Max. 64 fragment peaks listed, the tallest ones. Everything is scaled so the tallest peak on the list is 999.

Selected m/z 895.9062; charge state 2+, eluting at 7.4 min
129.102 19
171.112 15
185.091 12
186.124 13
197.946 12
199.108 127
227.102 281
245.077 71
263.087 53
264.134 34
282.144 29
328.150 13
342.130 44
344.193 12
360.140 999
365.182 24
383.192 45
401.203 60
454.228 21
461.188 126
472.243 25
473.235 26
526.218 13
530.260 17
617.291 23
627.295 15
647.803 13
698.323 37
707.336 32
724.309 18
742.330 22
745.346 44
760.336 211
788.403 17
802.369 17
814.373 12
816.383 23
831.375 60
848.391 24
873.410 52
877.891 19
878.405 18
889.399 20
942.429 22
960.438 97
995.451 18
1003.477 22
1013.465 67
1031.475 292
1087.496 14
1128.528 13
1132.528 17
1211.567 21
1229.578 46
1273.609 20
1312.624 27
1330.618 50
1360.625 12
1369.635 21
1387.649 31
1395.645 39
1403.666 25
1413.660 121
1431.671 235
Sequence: ASGKEGSQSGAAPTTTPED [confident]
Precursor error: +0.7 ppm | Bonds covered: 13 of 18 | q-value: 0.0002 | Protein match: T-complex protein 1 subunit gamma (CCT3, A0A2B4SZY4) | Organism: Stylophora pistillata | Measured neutral mass: 1789.798 Da | Order taken from the database: A1-K4, S9-G10, E18-D19
Peak assignments: 360.140 y(3); 1031.475 b(12); 227.102 internal PE; 1431.671 b(16); 760.336 y(7); 199.108 internal PT; 461.188 y(4); 1413.660 b(16)-H2O; 960.438 b(11); 245.077 y(2)-H2O; 1013.465 b(12)-H2O; 831.375 y(8); 401.203 internal PTTT; 263.087 y(2); 1330.618 b(15); 1229.578 b(14); 342.130 y(3)-H2O; 745.346 b(8); 707.336 b(16)-H2O++; 1312.624 b(15)-H2O; 473.235 b(5); 1403.666 a(16); 617.291 b(7); 1003.477 a(12); 742.330 y(7)-H2O; 942.429 b(11)-H2O; 1211.567 b(14)-H2O; 889.399 b(10); 530.260 b(6); 627.295 internal PTTTPE; 171.112 internal PT-CO; 186.124 internal GK; 328.150 internal TPE; 1128.528 b(13); 814.373 b(9)-H2O; 344.193 b(4)

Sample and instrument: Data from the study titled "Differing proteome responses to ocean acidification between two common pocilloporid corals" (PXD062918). The sample was obtained from Stylophora pistillata. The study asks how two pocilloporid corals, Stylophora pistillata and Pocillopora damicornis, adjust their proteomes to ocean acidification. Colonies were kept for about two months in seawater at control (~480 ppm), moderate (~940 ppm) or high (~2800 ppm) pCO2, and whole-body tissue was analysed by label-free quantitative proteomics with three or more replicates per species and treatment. Sample details: material: whole body tissue; treatment: seawater pCO2 ~480 ppm (control); time: 62 days; medium: seawater at 28 C; method: Q Exactive HF, label-free. The enzyme used for digestion was trypsin. Peptides were fragmented with HCD.